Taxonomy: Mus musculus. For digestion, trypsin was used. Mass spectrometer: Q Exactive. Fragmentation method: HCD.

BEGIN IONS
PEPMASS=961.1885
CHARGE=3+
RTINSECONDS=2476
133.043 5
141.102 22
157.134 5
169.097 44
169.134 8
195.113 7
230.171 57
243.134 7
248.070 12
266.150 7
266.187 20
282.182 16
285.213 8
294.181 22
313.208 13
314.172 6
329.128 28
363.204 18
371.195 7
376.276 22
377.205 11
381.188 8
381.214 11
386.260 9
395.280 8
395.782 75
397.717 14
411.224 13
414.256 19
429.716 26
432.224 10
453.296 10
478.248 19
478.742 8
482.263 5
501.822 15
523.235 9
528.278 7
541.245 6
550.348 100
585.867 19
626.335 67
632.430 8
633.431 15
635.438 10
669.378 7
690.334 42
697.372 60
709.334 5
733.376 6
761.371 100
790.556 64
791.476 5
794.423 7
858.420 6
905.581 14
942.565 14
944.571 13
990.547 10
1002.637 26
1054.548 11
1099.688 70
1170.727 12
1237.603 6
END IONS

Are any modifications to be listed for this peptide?
Yes, namely a TMT 6/10/11-plex tag on the N-terminus, oxidation on M1, carbamidomethylation on C10, a TMT 6/10/11-plex tag on K20 and a TMT 6/10/11-plex tag on K21.

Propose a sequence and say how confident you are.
{"(tmt)-M(ox)TPDAPPVSC(cam)PALEAPPDGK(tmt)K(tmt)": "99%"}

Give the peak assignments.
y1 at 376.276; y3 at 790.556; y3 2+ at 395.782; y4 at 905.581; y4 2+ at 453.296; y5 at 1002.637; y5 2+ at 501.822; y6 at 1099.688; y6 2+ at 550.348; y7 at 1170.727; y7 2+ at 585.867; b1 at 377.205; b4 at 690.334; b5 at 761.371; b6 at 858.420; b8 at 1054.548; b2-CH4SO at 414.256; b4-CH4SO at 626.335; b5-CH4SO at 697.372; b6-CH4SO at 794.423; b8-CH4SO at 990.547; b10-CH4SO at 1237.603; a5 at 733.376; int. AP-CO at 141.102; int. AP at 169.097; int. PP at 195.113; int. LE at 243.134; int. SC(cam) at 248.070; int. APP at 266.150; int. PAL at 282.182; int. PPV at 294.181; int. ALE at 314.172; int. C(cam)PA at 329.128; int. PPVS at 381.214; int. PALE at 411.224; int. PALEA at 482.263; int. PPVSC(cam) at 541.245; immonium C(cam) at 133.043; intact tag at 230.171

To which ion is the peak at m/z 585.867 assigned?
The peak at m/z 585.867 is y7 2+: the last 7 residues (APPDGKK), charge 2+.

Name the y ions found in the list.
y1, y3, y4, y5, y6 and y7.

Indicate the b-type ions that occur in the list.
b1, b4, b5, b6 and b8.